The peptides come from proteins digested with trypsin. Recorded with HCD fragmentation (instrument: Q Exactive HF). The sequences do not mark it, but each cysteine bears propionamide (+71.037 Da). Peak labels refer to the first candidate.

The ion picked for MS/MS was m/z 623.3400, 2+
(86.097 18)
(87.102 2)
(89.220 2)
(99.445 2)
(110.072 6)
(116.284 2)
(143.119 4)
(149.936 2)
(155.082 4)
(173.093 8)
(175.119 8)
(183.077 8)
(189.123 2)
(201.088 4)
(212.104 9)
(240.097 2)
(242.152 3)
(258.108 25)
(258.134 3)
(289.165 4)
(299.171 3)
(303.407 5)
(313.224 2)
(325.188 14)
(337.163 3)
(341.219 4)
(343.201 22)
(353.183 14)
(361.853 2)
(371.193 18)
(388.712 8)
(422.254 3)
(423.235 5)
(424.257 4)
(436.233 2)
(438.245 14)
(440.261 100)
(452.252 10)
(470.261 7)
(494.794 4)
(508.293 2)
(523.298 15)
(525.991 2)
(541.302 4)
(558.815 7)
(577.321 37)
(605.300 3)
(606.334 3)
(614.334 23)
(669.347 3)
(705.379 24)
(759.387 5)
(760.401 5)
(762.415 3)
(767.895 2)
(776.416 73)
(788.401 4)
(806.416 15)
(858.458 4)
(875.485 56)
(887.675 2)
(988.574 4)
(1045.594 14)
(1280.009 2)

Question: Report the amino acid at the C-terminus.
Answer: Arginine (R).

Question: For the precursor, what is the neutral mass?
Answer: 1244.665 Da, the result of (m/z minus 1.00728) times 2.

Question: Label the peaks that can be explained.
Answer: 175.119 = y1 | 440.261 = y4 | 577.321 = y5 | 705.379 = y6 | 776.416 = y7 | 388.712 = y7^2 | 875.485 = y8 | 438.245 = y8^2 | 988.574 = y9 | 494.794 = y9^2 | 1045.594 = y10 | 523.298 = y10^2 | 558.815 = y11^2 | 201.088 = b2 | 258.108 = b3 | 371.193 = b4 | 470.261 = b5 | 541.302 = b6 | 806.416 = b8 | 422.254 = y4-H2O | 423.235 = y4-NH3 | 759.387 = y7-NH3 | 858.458 = y8-NH3 | 183.077 = b2-H2O | 240.097 = b3-H2O | 353.183 = b4-H2O | 452.252 = b5-H2O | 788.401 = b8-H2O | 173.093 = a2 | 614.334 = precursor-H2O^2 | 242.152 = internal AGL | 299.171 = internal VAQ | 337.163 = internal AQH | 341.219 = internal AGLV | 436.233 = internal VAQH | 86.097 = imm L/I | 110.072 = imm H | 87.102 = imm L/I 13C

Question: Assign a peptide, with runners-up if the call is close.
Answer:
  EAGLVAQHPPAR: near certain

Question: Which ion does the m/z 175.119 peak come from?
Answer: The identity of the m/z 175.119 peak is y1: the last residue (R), charge 1+.